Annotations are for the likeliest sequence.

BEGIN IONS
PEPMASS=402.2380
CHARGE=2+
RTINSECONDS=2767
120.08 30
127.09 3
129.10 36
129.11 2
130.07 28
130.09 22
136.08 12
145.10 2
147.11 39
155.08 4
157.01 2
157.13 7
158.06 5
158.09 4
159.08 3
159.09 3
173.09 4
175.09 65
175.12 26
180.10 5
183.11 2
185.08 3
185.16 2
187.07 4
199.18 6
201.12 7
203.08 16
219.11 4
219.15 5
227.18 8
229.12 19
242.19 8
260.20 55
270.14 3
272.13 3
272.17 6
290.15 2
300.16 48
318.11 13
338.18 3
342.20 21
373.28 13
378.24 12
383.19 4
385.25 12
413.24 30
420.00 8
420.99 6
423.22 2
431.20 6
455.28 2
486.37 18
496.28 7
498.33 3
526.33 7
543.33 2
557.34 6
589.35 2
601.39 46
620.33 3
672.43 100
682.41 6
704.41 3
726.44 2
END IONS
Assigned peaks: 147.11 = y1 +K, 260.20 = y2 +L, 373.28 = y3 +I, 486.37 = y4 +L, 601.39 = y5 +D, 672.43 = y6 +A, 203.08 = b2 +MA, 318.11 = b3 +D, 431.20 = b4 +L, 129.10 = y1-18, 130.09 = y1-17, 242.19 = y2-18, 175.09 = a2, 159.08 = internal AD-28, 187.07 = internal AD, 199.18 = internal LI-28, 201.12 = internal DL-28, 227.18 = internal LI, 229.12 = internal DL, 300.16 = internal ADL, 342.20 = internal DLI, 413.24 = internal ADLI, 455.28 = internal DLIL
Leading candidate: MADLILK, 0.99
Modifications: none | Mass error: -1.0 ppm | Bond coverage: 6 of 6 | Residues the ladder does not order: none

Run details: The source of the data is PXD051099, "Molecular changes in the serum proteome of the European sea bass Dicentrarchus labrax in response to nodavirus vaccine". Sample origin: Dicentrarchus labrax. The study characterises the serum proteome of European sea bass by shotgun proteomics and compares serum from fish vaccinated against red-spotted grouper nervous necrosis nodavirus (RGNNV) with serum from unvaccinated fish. Sample details: material: blood serum. Peptides were produced with trypsin as the protease. Instrument of acquisition: Orbitrap Exploris 480.